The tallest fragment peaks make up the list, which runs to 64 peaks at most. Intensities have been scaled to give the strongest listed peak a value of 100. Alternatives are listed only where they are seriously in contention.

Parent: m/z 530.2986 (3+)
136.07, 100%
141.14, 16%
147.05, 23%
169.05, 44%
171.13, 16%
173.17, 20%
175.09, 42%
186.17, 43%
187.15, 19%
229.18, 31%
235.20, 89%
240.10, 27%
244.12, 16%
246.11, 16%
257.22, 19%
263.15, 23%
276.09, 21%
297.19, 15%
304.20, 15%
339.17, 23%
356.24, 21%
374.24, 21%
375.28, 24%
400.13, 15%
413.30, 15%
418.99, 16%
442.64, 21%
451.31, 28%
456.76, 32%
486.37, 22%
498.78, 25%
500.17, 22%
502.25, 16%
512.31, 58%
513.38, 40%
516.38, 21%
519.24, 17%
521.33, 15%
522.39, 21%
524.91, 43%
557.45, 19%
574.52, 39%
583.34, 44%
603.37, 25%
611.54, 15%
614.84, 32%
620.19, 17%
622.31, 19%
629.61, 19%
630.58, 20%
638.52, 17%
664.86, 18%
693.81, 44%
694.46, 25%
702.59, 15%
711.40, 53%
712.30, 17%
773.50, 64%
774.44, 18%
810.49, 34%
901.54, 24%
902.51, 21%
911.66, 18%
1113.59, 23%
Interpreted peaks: y1 at 147.05, b2-NH3 at 169.05, b2 at 186.17, y2 at 246.11, b3-NH3 at 297.19, y3-H2O at 356.24, y3 at 374.24, y8 2+ at 451.31, y9 2+ at 524.91, y10 2+ at 574.52, y5 at 603.37, y11 2+ at 638.52, y12 2+ at 702.59, y7 at 773.50, y7 M+1 at 774.44, y8 at 901.54
Interpretation: GQQQVFKGLNDKVK - 0.99
Error: +0.4 ppm
Bond coverage: 10 of 13
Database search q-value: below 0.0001
From protein: Trifunctional enzyme subunit alpha, mitochondrial (Hadha, Q8BMS1)
Precursor neutral mass: 1587.874 Da
Residues the ladder does not order: G1-Q2, G8-L9, N10-D11

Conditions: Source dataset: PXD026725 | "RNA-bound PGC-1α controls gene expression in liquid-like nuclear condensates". The sample comes from Mus musculus. The digest was prepared with trypsin. The fragment scans are low resolution (about ±0.5 m/z).